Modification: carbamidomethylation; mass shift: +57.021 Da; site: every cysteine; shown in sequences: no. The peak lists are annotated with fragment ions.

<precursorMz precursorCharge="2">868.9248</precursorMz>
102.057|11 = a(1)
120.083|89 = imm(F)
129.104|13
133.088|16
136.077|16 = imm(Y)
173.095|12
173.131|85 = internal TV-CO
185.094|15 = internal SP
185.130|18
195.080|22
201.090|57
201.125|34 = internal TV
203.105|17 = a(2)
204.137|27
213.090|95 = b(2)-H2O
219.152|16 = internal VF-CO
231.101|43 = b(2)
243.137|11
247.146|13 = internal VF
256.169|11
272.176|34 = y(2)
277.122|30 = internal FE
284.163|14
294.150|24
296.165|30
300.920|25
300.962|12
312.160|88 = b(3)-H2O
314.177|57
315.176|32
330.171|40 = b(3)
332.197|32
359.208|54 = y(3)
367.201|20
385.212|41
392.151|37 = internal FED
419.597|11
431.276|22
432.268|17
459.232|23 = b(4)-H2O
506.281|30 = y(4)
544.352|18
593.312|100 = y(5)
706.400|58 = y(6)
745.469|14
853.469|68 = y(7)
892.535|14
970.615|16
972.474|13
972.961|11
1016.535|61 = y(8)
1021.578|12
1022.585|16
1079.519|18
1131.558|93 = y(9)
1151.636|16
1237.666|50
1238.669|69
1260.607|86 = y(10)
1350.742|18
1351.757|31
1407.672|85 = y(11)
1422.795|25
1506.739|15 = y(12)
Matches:
1. ETVFEDYFLSFSPR: 99%
Precursor mass error: +14.8 ppm; Explained intensity: 61%; Backbone bonds with an ion: 11 of 13; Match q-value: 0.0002; From protein: Aldose 1-epimerase family protein (RAK27_17895, A0AAW9KA81)
Probable second peptide in the scan: EALALSEEFSLLVQGK (2+), giving 201.090 -> b(2), 204.137 -> y(2), 314.177 -> b(3), 332.197 -> y(3), 385.212 -> b(4), 544.352 -> y(5)

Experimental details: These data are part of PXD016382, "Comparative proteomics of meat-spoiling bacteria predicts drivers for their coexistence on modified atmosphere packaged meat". Recorded for this sample: material: bacterial cells; medium: meat simulation medium; time: exponential growth phase. enzyme=trypsin. Spectra were acquired by HCD fragmentation; the instrument was Q Exactive HF-X.